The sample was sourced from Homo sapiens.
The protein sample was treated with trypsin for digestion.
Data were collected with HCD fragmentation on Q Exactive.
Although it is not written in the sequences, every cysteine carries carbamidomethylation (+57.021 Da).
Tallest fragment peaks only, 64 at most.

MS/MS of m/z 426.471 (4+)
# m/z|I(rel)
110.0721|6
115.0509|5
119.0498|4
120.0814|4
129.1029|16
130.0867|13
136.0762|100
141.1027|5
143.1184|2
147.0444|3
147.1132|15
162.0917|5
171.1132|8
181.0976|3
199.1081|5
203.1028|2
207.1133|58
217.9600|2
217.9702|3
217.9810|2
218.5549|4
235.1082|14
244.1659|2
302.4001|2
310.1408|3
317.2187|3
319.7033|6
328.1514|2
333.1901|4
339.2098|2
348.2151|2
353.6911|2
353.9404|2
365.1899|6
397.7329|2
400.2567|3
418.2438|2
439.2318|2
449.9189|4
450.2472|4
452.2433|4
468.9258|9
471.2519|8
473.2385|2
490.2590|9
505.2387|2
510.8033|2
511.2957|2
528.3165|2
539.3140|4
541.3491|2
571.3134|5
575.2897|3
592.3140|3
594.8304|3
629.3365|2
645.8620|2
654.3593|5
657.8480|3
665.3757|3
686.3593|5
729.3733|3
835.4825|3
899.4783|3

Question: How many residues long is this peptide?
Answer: It contains 14 residues.

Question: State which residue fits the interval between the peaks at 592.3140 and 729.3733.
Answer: The difference is 137.0593, which corresponds to histidine (H), residue mass 137.0589.

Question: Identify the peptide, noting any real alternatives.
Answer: YAPTEK[GG]GLHQM[Oxidation]GIK
Reliability: 99%

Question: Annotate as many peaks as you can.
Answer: 147.1132 is y1, 317.2187 is y3, 592.3140 is y5, 729.3733 is y6, 365.1899 is y6²⁺, 899.4783 is y8, 450.2472 is y8²⁺, 571.3134 is y9²⁺, 686.3593 is y11²⁺, 490.2590 is y12³⁺, 235.1082 is b2, 129.1029 is y1-H2O, 130.0867 is y1-NH3, 400.2567 is y4-CH4SO, 528.3165 is y5-CH4SO, 575.2897 is y5-NH3, 665.3757 is y6-CH4SO, 333.1901 is y6-CH4SO²⁺, 835.4825 is y8-CH4SO, 418.2438 is y8-CH4SO²⁺, 539.3140 is y9-CH4SO²⁺, 654.3593 is y11-CH4SO²⁺, 207.1133 is a2, 143.1184 is GL-CO internal, 171.1132 is GL internal, 181.0976 is PT-H2O internal, 199.1081 is PT internal, 310.1408 is PTE-H2O internal, 328.1514 is PTE internal, 473.2385 is TEK[GG] internal, 110.0721 is imm. H, 136.0762 is imm. Y

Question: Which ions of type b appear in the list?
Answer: b2.

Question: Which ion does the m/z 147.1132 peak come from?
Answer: The peak at m/z 147.1132 is assigned to y1, which represents the last residue (K), charge 1+.

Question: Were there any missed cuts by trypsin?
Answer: The peptide contains none.

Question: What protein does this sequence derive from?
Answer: Filamin-C (FLNC, Q14315), residues 1826 to 1839.